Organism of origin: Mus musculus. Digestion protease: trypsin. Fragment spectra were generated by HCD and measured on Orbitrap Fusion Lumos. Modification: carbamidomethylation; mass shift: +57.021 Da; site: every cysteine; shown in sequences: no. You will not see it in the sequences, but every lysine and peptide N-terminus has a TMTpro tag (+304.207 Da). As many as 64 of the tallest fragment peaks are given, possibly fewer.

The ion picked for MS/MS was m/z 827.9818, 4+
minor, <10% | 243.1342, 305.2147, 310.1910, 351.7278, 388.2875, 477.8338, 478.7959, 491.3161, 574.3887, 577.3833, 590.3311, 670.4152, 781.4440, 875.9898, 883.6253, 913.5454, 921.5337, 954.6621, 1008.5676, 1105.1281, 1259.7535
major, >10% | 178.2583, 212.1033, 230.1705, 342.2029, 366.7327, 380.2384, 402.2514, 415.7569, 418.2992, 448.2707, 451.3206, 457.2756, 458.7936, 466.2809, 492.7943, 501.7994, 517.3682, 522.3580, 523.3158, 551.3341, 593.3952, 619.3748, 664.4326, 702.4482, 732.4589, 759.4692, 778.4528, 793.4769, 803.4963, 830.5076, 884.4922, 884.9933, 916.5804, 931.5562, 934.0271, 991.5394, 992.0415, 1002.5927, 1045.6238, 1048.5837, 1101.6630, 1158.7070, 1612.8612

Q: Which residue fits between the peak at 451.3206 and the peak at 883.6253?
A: Spacing 432.3047 -> lysine (K) with a TMTpro tag, residue mass 432.3021.

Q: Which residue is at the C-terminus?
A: The residue is lysine (K).

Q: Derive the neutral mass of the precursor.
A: 3307.898 Da, the result of (m/z minus 1.00728) times 4.

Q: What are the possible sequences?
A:
1) LVGQGATAVLLDVPDSEGEAQAKK [99%]

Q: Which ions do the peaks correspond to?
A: 305.2147: whole tag; 342.2029: LLD internal; 418.2992: b1; 451.3206: y1; 477.8338: y3++; 517.3682: b2; 574.3887: b3; 577.3833: y5++; 670.4152: y7++; 702.4482: b4; 759.4692: b5; 778.4528: y9++; 830.5076: b6; 883.6253: y2; 884.4922: y11++; 884.9933: y11++ 13C; 913.5454: b7-H2O; 931.5562: b7; 934.0271: y12++; 954.6621: y3; 991.5394: y13++; 992.0415: y13++ 13C; 1002.5927: b8; 1101.6630: b9